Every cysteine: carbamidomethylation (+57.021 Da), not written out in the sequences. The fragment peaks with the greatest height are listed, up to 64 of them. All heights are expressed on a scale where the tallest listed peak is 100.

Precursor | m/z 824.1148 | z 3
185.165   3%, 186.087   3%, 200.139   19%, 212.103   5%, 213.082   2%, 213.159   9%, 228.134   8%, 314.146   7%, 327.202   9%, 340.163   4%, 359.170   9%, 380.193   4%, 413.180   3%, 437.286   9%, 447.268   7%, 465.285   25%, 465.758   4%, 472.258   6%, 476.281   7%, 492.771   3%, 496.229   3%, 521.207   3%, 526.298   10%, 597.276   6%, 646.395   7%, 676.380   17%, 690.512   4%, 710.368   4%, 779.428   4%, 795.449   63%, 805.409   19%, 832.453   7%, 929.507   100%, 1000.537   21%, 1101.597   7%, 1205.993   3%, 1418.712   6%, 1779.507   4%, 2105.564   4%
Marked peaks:
185.165  a2
213.159  b2
314.146  internal-ANQ
340.163  internal-NQP
476.281  y4
526.298  b5
646.395  y6
832.453  y8
929.507  y9
1000.537  b9
1101.597  y11
Shortlist:
- LVANQPYITIAGQTAPGEGITISR, probability 90%
Modifications: none
Monoisotopic mass: 2469.3227 Da
Precursor mass error: -0.1 ppm
Bonds covered: 8 of 23
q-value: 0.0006
Protein: Pectate lyase (BKM63_19820, A0A1J7BNB4)
Protein positions: 369-392
Protein's organism: Flavobacterium johnsoniae
Precursor neutral mass: 2469.323 Da

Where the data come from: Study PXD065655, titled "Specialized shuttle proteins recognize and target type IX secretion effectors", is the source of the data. Taxonomy: Flavobacterium johnsoniae. Experimental condition: strain: CJ1827 (streptomycin-resistant derivative of ATCC 17061); material: cell lysate; medium: Casitone Yeast Extract (CYE); extract: anti-GFP co-immunoprecipitation after DSSO cross-linking. Digestion protease: trypsin. The instrument was Q Exactive Plus. Fragment peaks have been charge-reduced to 1+ wherever their charge could be determined.